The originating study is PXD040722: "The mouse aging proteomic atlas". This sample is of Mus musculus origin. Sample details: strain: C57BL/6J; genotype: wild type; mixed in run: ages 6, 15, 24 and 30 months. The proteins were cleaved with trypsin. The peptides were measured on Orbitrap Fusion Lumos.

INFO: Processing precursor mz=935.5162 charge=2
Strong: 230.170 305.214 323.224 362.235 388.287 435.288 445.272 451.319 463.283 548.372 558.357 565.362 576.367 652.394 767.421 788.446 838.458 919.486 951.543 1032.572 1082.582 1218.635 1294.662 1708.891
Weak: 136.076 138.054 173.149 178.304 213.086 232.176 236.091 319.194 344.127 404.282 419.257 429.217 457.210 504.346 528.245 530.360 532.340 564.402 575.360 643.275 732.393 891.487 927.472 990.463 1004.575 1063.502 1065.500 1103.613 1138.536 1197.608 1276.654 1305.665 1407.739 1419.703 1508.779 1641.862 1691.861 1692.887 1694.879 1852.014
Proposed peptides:
1. (tmtpro)-GTIPDMIADSNK(tmtpro): 99%
Molecular formula: C68[13C]14H138N16[15N]4O26S; Theoretical neutral mass: 1869.0163 Da; Mass error: +0.8 ppm; Explained intensity: 80%; Protein match: NEDD8-activating enzyme E1 regulatory subunit (Nae1, Q8VBW6); Position in protein: 327-338; Organism: Mus musculus; Order taken from the database: none
Fragment matches: 213.086 [internal-PD]; 305.214 [tag ion]; 344.127 [internal-PDM]; 362.235 [b1]; 435.288 [a2]; 445.272 [b2-H2O]; 451.319 [y1]; 457.210 [internal-IPDM]; 463.283 [b2]; 528.245 [internal-PDMIA]; 548.372 [a3]; 558.357 [b3-H2O]; 565.362 [y2]; 576.367 [b3]; 643.275 [internal-PDMIAD]; 652.394 [y3]; 767.421 [y4]; 788.446 [b5]; 838.458 [y5]; 891.487 [a6]; 919.486 [b6]; 951.543 [y6]; 1004.575 [a7]; 1032.572 [b7]; 1082.582 [y7]; 1103.613 [b8]; 1197.608 [y8]; 1218.635 [b9]; 1276.654 [y9-H2O]; 1294.662 [y9]; 1305.665 [b10]; 1407.739 [y10]; 1419.703 [b11]